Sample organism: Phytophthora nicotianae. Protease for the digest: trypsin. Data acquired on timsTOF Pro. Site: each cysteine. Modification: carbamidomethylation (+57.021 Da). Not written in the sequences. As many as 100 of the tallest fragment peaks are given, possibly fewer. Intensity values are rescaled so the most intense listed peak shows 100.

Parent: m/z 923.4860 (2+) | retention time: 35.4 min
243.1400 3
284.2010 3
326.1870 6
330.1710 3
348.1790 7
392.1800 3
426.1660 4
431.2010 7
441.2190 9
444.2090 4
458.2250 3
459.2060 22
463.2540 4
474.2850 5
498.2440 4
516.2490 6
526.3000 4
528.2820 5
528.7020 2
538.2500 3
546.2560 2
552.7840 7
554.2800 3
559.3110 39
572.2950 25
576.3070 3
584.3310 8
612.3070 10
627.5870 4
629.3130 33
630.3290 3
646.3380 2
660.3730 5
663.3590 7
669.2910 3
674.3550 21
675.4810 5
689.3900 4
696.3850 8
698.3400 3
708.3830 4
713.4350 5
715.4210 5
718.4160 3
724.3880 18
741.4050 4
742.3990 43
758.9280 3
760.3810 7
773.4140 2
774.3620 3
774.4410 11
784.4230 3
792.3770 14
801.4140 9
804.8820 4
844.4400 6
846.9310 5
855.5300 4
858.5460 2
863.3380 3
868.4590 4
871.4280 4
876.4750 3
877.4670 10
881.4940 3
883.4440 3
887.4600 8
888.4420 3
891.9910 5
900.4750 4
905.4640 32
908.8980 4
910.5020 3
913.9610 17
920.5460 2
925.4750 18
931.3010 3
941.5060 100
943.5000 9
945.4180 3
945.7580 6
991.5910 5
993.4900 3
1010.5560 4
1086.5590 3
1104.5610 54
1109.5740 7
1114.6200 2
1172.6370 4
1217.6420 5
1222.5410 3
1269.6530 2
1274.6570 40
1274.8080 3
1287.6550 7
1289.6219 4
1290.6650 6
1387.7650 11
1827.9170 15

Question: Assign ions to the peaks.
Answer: 559.3110 y5; 773.4140 y7 +VD; 844.4400 y8 +A; 941.5060 y9 +P; 1104.5610 y10 +Y; 552.7840 y10^2; 1217.6420 y11 +I; 1274.6570 y12 +G; 1387.7650 y13 +L; 330.1710 b3 +Q(+0.98)IS; 459.2060 b4 +E; 572.2950 b5 +L; 629.3130 b6 +G; 742.3990 b7 +I; 905.4640 b8 +Y; 1172.6370 b11 +PAV; 1287.6550 b12 +D; 1086.5590 y10-H2O; 554.2800 b5-H2O; 724.3880 b7-H2O; 887.4600 b8-H2O; 888.4420 b8-NH3; 1269.6530 b12-H2O; 877.4670 a8

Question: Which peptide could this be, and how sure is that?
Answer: Q(+0.98)ISELGIYPAVDPLDSK
Estimated confidence: 99%

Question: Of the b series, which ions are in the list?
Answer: b3, b4, b5, b6, b7, b8, b11 and b12.

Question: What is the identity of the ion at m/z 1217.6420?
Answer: It is y11 at m/z 1217.6420: the last 11 residues (IYPAVDPLDSK), charge 1+.

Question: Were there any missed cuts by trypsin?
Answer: Missed sites: 0.